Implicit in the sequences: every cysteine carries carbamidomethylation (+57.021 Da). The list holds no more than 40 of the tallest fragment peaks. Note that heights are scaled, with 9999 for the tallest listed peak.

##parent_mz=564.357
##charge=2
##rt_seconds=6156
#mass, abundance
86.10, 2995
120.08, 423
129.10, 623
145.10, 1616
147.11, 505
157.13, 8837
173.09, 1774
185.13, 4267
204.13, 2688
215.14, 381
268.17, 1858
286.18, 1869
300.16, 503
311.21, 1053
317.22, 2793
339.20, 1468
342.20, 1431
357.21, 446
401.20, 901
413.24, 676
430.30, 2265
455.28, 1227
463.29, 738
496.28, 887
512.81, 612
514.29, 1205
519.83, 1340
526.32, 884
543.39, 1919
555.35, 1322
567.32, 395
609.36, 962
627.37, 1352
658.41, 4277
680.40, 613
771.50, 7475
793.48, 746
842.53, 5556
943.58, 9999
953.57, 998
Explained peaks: 147.11 = y1+ +K; 204.13 = y2+ +G; 317.22 = y3+ +L; 430.30 = y4+ +L; 543.39 = y5+ +I; 658.41 = y6+ +D; 771.50 = y7+ +L; 842.53 = y8+ +A; 943.58 = y9+ +T; 185.13 = b2+ +AL; 286.18 = b3+ +T; 357.21 = b4+ +A; 129.10 = y1-H2O+; 463.29 = y9-H2O++; 519.83 = y10-H2O++; 268.17 = b3-H2O+; 339.20 = b4-H2O+; 567.32 = b6-H2O+; 680.40 = b7-H2O+; 793.48 = b8-H2O+; 157.13 = a2+; 555.35 = parent-H2O++; 145.10 = int(TA-CO); 173.09 = int(TA); 215.14 = int(LT); 300.16 = int(ALD); 342.20 = int(LDI); 401.20 = int(TALD); 413.24 = int(ALDI); 455.28 = int(LDIL); 86.10 = Imm-L/I
Suggested sequence: ALTALDILLGK (99%)
Modifications: none | Monoisotopic mass: 1126.6962 Da | Matched intensity: 90% | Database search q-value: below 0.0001 | Measured neutral mass: 1126.699 Da | Order taken from the database: A1-L2

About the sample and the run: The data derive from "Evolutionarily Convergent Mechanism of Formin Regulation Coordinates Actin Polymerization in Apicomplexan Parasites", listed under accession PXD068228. The analysed material came from Toxoplasma gondii ME49. Sample details: strain: ME49; extract: in-gel tryptic digest. Enzymatic digestion was performed using trypsin. Data acquired on Orbitrap Eclipse.